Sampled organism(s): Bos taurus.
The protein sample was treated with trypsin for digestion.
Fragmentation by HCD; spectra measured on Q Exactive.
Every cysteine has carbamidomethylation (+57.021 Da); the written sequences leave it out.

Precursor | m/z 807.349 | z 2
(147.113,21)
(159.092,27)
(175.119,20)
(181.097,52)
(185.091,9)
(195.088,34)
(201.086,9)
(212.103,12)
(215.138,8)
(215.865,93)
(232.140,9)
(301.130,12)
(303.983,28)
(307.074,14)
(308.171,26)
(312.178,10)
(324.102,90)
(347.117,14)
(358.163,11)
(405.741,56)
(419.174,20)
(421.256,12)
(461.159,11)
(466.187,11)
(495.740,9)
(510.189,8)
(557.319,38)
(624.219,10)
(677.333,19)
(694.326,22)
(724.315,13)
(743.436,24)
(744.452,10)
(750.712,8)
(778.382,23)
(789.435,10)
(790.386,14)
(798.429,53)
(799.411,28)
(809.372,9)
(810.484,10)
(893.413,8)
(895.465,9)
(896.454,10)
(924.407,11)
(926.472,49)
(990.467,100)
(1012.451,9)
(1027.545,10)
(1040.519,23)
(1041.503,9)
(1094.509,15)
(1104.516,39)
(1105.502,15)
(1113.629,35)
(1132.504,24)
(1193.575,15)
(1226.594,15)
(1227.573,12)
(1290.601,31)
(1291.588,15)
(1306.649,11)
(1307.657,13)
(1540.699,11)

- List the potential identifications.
  * YCWNPDTGQM(ox)LGR: 99%

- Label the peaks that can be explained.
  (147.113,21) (unassigned)
(159.092,27) (imm. W)
(175.119,20) (y1)
(181.097,52) (unassigned)
(185.091,9) (unassigned)
(195.088,34) (unassigned)
(201.086,9) (unassigned)
(212.103,12) (unassigned)
(215.138,8) (unassigned)
(215.865,93) (unassigned)
(232.140,9) (y2)
(301.130,12) (unassigned)
(303.983,28) (unassigned)
(307.074,14) (unassigned)
(308.171,26) (unassigned)
(312.178,10) (unassigned)
(324.102,90) (b2)
(347.117,14) (unassigned)
(358.163,11) (unassigned)
(405.741,56) (unassigned)
(419.174,20) (unassigned)
(421.256,12) (unassigned)
(461.159,11) (int(CWN))
(466.187,11) (unassigned)
(495.740,9) (y9^2+)
(510.189,8) (b3)
(557.319,38) (unassigned)
(624.219,10) (b4)
(677.333,19) (y6)
(694.326,22) (unassigned)
(724.315,13) (unassigned)
(743.436,24) (unassigned)
(744.452,10) (unassigned)
(750.712,8) (unassigned)
(778.382,23) (y7)
(789.435,10) (unassigned)
(790.386,14) (unassigned)
(798.429,53) (unassigned)
(799.411,28) (unassigned)
(809.372,9) (unassigned)
(810.484,10) (unassigned)
(893.413,8) (y8)
(895.465,9) (unassigned)
(896.454,10) (unassigned)
(924.407,11) (unassigned)
(926.472,49) (y9-CH4SO)
(990.467,100) (y9)
(1012.451,9) (unassigned)
(1027.545,10) (unassigned)
(1040.519,23) (y10-CH4SO)
(1041.503,9) (unassigned)
(1094.509,15) (unassigned)
(1104.516,39) (y10)
(1105.502,15) (unassigned)
(1113.629,35) (unassigned)
(1132.504,24) (unassigned)
(1193.575,15) (unassigned)
(1226.594,15) (y11-CH4SO)
(1227.573,12) (unassigned)
(1290.601,31) (y11)
(1291.588,15) (unassigned)
(1306.649,11) (unassigned)
(1307.657,13) (unassigned)
(1540.699,11) (unassigned)
Likely also present: GHIIVDEFQNTNVK (2+), giving y1 147.11, b2 195.09, b3 308.17, b4 421.26, y9 1094.51, y10 1193.58